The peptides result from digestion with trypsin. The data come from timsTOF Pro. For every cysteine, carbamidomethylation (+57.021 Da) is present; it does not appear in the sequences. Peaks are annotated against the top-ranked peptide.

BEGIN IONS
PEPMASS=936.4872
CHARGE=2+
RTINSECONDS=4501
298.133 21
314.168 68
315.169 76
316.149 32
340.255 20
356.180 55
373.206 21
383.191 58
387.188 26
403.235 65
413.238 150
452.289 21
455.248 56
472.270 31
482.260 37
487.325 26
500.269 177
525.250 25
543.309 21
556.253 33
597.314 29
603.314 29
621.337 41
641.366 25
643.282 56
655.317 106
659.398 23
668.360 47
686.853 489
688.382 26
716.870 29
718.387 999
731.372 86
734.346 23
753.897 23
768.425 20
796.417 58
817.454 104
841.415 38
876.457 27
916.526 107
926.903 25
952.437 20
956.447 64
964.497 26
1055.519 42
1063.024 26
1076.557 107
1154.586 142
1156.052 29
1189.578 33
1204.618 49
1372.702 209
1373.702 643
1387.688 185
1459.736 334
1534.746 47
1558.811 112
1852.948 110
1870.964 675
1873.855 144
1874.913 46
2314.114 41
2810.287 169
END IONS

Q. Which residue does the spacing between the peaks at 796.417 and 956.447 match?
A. The difference is 160.030, which corresponds to cysteine (C) with carbamidomethylation, residue mass 160.031.

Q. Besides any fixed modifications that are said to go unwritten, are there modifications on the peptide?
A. No, none to report.

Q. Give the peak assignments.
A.
y3	403.235
y5	621.337
y6	718.387
y7	817.454
y8	916.526
y9	1076.557
y10	1204.618
y12	1372.702
y12^2	686.853
y13	1459.736
y14	1558.811
b3	314.168
b4	413.238
b5	500.269
b6	597.314
b7	668.360
b8	796.417
b9	956.447
b10	1055.519
b11	1154.586
b5-H2O	482.260
a8	768.425
internal-EVS	316.149
internal-PAQCV	556.253
internal-PAQCVV	655.317

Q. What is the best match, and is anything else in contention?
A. ALEVSPAQCVVPFAEVR
Confidence in the match: 0.99
Other contenders: n/a

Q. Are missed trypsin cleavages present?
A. Zero missed sites.

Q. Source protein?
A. Fumarylacetoacetate hydrolase domain containing 2A (fahd2a, A0A8C7V5H7, Oncorhynchus mykiss), residues 90 to 106 (other genes whose proteins hold it: 3).